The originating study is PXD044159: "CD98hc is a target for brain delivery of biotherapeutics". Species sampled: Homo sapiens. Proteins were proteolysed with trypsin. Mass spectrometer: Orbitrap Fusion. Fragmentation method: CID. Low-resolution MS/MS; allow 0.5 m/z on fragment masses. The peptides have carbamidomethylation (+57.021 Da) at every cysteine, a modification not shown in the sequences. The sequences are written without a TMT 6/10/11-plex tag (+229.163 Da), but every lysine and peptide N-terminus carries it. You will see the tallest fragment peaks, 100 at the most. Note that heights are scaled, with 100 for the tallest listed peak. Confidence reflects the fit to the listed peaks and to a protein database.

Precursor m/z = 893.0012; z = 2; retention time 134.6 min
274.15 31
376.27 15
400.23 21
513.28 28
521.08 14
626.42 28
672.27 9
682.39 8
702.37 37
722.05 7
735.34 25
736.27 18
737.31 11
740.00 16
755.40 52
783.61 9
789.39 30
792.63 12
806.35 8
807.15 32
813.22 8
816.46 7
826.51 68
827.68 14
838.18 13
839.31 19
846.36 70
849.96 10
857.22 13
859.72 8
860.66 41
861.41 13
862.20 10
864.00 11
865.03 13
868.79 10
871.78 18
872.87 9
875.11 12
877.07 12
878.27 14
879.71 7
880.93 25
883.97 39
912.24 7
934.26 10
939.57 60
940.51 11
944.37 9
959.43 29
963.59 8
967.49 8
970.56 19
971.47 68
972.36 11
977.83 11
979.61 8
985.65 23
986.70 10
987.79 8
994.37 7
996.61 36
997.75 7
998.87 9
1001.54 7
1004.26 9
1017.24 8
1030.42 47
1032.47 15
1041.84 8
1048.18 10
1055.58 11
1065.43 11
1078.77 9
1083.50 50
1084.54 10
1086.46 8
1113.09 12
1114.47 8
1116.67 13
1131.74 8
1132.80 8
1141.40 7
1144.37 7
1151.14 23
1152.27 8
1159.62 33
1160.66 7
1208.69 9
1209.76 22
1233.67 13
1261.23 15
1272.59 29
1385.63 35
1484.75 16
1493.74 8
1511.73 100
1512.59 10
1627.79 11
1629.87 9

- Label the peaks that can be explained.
  * 274.15 = y2
* 702.37 = y6
* 789.39 = y7
* 846.36 = y8
* 959.43 = y9
* 1030.42 = y10
* 1159.62 = y11
* 1272.59 = y12
* 1385.63 = y13
* 1484.75 = y14
* 400.23 = b2
* 513.28 = b3
* 626.42 = b4
* 755.40 = b5
* 826.51 = b6
* 939.57 = b7
* 996.61 = b8
* 1083.50 = b9
* 1511.73 = b13
* 1141.40 = y11-H2O
* 1493.74 = b13-H2O
* 1055.58 = a9
* 883.97 = precursor-H2O++
* 827.68 = b6 M+1
* 940.51 = b7 M+1
* 997.75 = b8 M+1
* 1084.54 = b9 M+1
* 1160.66 = y11 M+1
* 1512.59 = b13 M+1

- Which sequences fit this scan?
  AVLLEALGSPSEDVR
How sure: 0.99

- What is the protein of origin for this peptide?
  Cullin-associated NEDD8-dissociated protein 2 (CAND2, O75155), residues 864 to 878.

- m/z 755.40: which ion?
  m/z 755.40 represents b5, namely the first 5 residues (AVLLE), charge 1+.

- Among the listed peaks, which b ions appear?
  b2, b3, b4, b5, b6, b7, b8, b9 and b13.